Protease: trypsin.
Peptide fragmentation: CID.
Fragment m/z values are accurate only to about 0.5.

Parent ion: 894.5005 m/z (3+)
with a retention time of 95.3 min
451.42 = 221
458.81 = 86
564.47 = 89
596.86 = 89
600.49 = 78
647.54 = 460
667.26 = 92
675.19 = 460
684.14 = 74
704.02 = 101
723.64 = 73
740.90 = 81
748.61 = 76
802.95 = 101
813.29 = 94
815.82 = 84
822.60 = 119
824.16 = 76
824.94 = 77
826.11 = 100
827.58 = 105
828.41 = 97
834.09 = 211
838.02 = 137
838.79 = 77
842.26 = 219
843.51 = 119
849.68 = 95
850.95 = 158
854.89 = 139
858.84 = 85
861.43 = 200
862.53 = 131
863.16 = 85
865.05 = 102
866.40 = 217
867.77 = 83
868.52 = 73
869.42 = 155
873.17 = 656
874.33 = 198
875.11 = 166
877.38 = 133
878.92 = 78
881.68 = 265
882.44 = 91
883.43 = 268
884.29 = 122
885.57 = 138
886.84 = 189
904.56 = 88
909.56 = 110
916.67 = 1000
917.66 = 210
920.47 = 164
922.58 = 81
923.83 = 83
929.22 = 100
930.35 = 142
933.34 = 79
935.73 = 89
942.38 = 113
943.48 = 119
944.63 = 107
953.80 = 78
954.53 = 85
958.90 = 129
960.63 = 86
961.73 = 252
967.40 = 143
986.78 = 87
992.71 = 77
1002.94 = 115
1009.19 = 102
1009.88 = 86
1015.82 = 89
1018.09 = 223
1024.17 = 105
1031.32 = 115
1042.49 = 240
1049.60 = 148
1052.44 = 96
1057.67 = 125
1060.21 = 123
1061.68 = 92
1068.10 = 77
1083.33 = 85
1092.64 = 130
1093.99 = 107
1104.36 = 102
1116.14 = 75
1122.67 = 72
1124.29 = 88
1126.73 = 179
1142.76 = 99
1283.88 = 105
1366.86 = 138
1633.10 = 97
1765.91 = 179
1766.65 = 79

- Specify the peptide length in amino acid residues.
  The peptide has 21 residues.

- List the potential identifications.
  [TMTpro]-SLMSVSGAETVNGEVPATPVK[TMTpro] (prob. 99%)

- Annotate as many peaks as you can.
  {"451.42": "y1", "647.54": "y3", "748.61": "y4", "916.67": "y6", "1015.82": "y7", "858.84": "y14(2+)", "723.64": "b4", "822.60": "b5", "909.56": "b6", "1366.86": "b11", "684.14": "b11(2+)", "740.90": "b12(2+)", "834.09": "b14(2+)", "1765.91": "b15", "883.43": "b15(2+)", "1018.09": "b18(2+)", "1116.14": "b20(2+)", "1126.73": "y8-H2O", "675.19": "b11-H2O(2+)", "824.94": "b14-H2O(2+)", "917.66": "y6+i"}